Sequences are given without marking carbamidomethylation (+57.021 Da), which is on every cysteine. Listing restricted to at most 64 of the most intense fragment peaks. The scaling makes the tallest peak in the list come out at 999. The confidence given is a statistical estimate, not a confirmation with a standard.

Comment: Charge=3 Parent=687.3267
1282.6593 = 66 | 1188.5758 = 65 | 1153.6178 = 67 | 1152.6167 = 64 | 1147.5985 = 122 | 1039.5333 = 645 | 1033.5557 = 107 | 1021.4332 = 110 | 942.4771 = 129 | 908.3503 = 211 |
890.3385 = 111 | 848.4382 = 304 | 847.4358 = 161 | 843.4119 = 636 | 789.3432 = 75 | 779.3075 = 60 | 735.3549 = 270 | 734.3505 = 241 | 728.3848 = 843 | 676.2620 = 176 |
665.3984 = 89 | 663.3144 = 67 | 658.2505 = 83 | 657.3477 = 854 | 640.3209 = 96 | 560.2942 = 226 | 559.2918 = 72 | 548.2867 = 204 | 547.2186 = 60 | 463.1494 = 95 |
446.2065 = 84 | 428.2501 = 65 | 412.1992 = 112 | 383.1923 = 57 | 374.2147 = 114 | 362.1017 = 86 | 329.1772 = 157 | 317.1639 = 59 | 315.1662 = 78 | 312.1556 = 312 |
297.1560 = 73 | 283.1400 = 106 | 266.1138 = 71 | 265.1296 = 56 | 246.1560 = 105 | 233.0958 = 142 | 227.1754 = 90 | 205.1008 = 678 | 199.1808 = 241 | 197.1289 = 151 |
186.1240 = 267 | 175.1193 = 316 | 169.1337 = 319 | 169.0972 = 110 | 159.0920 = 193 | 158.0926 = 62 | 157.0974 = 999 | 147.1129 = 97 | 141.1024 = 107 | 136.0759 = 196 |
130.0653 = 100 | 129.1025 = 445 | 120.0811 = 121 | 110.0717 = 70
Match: TMDDMGKEIPVDAPWQAR (confident, 99%)
PTMs: none | Theoretical neutral mass: 2058.9503 Da | Share of listed intensity explained: 62% | Backbone bonds with an ion: 13 of 17 | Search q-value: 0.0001 | Source protein: Amine oxidase [flavin-containing] A (Maoa, Q64133) | Position in protein: 130-147 | Measured neutral mass: 2058.958 Da | Residues the ladder does not order: T1-M2, M5-K7
Assignments: 657.35: y5+, 728.38: y6+, 205.10: a2+, 1039.53: y9+, 843.41: y7+, 169.13: int PV-CO, 175.12: y1+, 312.16: int PVD, 186.12: int GK, 560.29: y4+, 908.35: b8+, 159.09: imm(W), 329.18: y5++, 197.13: int PV, 233.10: b2+, 942.48: y8+, 374.21: y3+, 412.20: int PWQ, 890.34: b8-H2O+, 1021.43: b9+, 169.10: int AP, 141.10: int AP-CO, 246.16: y2+, 640.32: y5-NH3+, 463.15: b4+, 362.10: int MDD, 446.21: int MGKE, 315.17: int GKE, 297.16: int GKE-H2O, 1153.62: y10+ 13C, 428.25: int GKEI, 1152.62: y10+, 158.09: y1-NH3+, 779.31: b7+, 317.16: int MGK, 383.19: int PVDA

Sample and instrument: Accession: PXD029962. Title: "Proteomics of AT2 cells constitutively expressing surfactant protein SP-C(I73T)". The sample was prepared from Mus musculus. Sample conditions: strain: C57BL/6J; material: isolated lung alveolar type 2 cells; genotype: wild type (WT/CreERT). The digestion used trypsin. The instrument was Q Exactive HF, and the fragmentation method was HCD.